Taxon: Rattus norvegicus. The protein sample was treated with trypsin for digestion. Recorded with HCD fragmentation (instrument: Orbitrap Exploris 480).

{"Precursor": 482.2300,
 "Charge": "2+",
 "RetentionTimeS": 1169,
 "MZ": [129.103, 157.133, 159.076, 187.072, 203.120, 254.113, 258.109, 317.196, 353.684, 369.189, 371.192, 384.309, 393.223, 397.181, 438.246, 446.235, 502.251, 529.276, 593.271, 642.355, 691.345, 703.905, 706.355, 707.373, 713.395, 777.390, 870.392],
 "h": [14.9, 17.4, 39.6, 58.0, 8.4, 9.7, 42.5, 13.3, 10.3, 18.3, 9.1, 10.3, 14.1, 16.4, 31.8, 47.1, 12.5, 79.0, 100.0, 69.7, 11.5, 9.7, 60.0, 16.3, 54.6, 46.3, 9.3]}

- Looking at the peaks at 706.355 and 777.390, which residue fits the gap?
  The step is 71.035; alanine (A) has residue mass 71.037 and matches it.

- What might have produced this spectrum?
  DAALM[Oxidation]EAAR
Estimated probability: 99%

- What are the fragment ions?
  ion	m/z
a2	159.076
b2	187.072
b3	258.109
y3	317.196
y6^2+	353.684
b4	371.192
y4	446.235
y5-CH4SO	529.276
y5	593.271
y6-CH4SO	642.355
y6	706.355
y7-CH4SO	713.395
y7	777.390